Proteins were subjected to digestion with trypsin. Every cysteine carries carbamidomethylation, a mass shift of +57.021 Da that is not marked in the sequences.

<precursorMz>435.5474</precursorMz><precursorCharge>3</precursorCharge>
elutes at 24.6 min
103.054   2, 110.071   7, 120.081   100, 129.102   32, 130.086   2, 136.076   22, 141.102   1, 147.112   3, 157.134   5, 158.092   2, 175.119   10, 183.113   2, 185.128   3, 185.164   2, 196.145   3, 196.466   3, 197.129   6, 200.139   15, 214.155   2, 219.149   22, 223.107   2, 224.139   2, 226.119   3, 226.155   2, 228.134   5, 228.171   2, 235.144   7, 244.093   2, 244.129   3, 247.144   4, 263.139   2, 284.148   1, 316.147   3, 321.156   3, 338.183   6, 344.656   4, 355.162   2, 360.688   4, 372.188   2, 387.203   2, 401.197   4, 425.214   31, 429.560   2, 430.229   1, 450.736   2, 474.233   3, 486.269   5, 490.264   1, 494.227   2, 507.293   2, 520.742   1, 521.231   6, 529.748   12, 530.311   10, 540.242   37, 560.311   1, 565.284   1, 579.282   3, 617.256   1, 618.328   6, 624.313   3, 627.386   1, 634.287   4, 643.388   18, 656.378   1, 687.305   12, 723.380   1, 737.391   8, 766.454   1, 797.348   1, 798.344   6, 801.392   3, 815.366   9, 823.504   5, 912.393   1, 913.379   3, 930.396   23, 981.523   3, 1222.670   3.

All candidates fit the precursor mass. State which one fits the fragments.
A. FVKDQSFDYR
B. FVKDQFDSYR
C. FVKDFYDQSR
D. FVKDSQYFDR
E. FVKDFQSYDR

B = FVKDQFDSYR.

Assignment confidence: very strong, 99%
Interpreted peaks: 120.081 [immonium F] | 136.076 [immonium Y] | 158.092 [y1-NH3] | 175.119 [y1] | 219.149 [a2] | 228.171 [internal-VK] | 244.093 [internal-DQ] | 244.129 [internal-KD] | 247.144 [b2] | 321.156 [y2-NH3] | 338.183 [y2] | 372.188 [internal-KDQ] | 425.214 [y3] | 490.264 [b4] | 520.742 [y8-H2O++] | 521.231 [y8-NH3++] | 529.748 [y8++] | 540.242 [y4] | 579.282 [y9++] | 618.328 [b5] | 687.305 [y5] | 798.344 [y6-NH3] | 815.366 [y6] | 930.396 [y7]